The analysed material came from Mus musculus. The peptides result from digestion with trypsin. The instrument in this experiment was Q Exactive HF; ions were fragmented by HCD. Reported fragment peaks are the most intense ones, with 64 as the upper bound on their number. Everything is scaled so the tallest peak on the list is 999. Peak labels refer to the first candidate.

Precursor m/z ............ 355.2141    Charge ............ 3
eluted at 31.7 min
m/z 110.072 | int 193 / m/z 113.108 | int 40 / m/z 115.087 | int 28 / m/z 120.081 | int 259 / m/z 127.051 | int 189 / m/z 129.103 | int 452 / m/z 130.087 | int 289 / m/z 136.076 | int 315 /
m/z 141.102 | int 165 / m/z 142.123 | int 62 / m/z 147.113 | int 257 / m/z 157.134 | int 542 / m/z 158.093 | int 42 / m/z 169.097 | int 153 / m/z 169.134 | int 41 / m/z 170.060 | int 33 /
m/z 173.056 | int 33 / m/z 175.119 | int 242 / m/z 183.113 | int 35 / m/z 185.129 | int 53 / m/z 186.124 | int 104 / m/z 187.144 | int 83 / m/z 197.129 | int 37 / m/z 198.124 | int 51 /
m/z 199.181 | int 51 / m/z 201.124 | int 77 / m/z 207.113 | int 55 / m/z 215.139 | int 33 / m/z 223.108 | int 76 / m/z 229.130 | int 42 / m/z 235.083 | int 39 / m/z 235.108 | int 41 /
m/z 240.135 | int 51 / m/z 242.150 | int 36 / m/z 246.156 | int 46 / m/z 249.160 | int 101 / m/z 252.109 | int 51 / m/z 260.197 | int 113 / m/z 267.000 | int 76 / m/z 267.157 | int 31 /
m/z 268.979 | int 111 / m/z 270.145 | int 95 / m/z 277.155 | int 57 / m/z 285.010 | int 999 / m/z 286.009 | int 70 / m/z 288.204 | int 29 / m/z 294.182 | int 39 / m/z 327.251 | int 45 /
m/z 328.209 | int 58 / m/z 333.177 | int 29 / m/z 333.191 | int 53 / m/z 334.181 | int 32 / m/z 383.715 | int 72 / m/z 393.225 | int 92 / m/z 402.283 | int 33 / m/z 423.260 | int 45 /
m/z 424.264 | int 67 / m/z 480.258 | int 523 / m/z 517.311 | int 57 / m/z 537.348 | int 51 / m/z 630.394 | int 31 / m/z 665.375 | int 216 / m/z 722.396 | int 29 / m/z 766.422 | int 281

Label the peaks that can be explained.
175.12 [y1] | 246.16 [y2] | 393.23 [y3] | 480.26 [y4] | 665.38 [y5] | 333.19 [y5^2] | 766.42 [y6] | 383.72 [y6^2] | 185.13 [b2] | 158.09 [y1-17] | 229.13 [y2-17] | 157.13 [a2] | 120.08 [immonium F]

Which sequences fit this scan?
AIITK[Carbamidomethyl]SFAR (fairly confident)

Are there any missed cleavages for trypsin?
Zero.

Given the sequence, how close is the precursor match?
Against the calculated m/z of 355.2135, the error is +1.8 ppm.